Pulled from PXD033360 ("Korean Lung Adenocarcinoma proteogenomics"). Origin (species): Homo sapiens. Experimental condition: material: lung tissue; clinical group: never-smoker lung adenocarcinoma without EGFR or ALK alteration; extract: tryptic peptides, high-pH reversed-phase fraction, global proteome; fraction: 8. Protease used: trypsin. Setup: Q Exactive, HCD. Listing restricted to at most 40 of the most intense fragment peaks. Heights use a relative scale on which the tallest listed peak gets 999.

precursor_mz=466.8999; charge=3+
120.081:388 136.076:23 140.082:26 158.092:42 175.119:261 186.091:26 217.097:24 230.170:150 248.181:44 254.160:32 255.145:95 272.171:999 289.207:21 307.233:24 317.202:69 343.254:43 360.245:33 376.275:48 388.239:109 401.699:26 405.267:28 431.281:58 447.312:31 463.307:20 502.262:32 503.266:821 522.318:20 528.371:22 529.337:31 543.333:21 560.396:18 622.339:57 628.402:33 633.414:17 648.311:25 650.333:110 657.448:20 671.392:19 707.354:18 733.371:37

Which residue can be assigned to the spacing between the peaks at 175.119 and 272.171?
They sit 97.052 apart, and that matches proline (P) (residue mass 97.053).

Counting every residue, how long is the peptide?
10 residues long.

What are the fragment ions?
imm(F)	120.08
y1-17	158.09
y1	175.12
tag ion	230.17
y2-18	254.16
y2-17	255.15
y2	272.17
a1	289.21
b1	317.20
a2	360.25
b2	388.24
b3	503.27
a4	622.34
y5	648.31
b4	650.33
b5-18	733.37

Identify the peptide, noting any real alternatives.
- (+229.16)-SADFTNFDPR 0.99